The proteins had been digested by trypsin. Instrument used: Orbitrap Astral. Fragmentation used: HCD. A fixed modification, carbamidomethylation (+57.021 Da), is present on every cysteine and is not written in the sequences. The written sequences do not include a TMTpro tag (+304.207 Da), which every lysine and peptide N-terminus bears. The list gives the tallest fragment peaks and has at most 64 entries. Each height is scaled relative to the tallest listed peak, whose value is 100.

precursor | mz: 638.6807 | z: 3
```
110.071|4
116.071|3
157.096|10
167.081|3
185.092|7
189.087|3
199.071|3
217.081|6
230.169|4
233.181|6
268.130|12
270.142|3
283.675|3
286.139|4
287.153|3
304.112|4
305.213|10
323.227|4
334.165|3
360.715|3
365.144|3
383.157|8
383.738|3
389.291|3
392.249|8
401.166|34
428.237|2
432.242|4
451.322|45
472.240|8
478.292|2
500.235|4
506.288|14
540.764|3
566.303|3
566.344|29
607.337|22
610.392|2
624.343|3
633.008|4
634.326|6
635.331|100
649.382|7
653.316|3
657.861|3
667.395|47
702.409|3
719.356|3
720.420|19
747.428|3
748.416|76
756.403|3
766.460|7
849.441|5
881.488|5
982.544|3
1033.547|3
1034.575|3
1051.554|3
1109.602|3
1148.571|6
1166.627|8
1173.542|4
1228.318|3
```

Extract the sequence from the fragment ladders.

Precursor m/z = 638.6807, charge = 3+, neutral mass = 1913.020 Da.

y series, reading in from the C-terminus, initial value water plus a proton (19.018):
y1 451.322: +432.304 = K(+304.21)
y2 566.344: +115.022 = D
y3 667.395: +101.051 = T
y4 766.460: +99.065 = V
y5 881.488: +115.028 = D
y6 982.544: +101.056 = T
y8 1166.627: +184.083 = a gap that may be P + S (this step gives no order)
Delta (MH+ - last y): 747.40 = an unresolved gap

b series, reading in from the N-terminus, initial value a proton (1.007):
b1 392.249: +391.242 = S with the terminal +304.21
b2 506.288: +114.039 = N
b3 635.331: +129.043 = E
b4 748.416: +113.085 = L/I
b 1033.547: +285.131 = a gap that may be E + R, or V + W (this step gives no order)
b 1148.571: +115.024 = D

Together the steps give SNEL<184.083>TDVTDK, with each open stretch written as its mass. L stands for leucine or isoleucine, which have the same mass.

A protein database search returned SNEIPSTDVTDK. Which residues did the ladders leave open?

Gap 184.083 -> PS (184.085)
Whole peptide: calculated 1913.024 Da, measured 1913.020.

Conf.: near certain, 99%
Annotation:
- 635.331: b3+
- 748.416: b4+
- 667.395: y3+
- 451.322: y1+
- 401.166: int. PSTD
- 566.344: y2+
- 607.337: a3+
- 720.420: a4+
- 506.288: b2+
- 268.130: int. PST-H2O
- 305.213: whole tag
- 157.096: int. PS-CO
- 1166.627: y8+
- 392.249: b1+
- 185.092: int. PS
- 649.382: y3-H2O+
- 766.460: y4+
- 217.081: int. TD
- 1148.571: b8+
- 881.488: y5+
- 304.112: int. STD
- 286.139: int. PST
- 633.008: prec-NH3+++
- 432.242: y5-H2O++
- 500.235: int. PSTDV
- 189.087: int. ST
- 167.081: int. PS-H2O
- 383.738: y4++
- 199.071: int. TD-H2O
- 1051.554: y7-H2O+
- 283.675: y2++
- 982.544: y6+
- 1033.547: b7+
- 478.292: a2+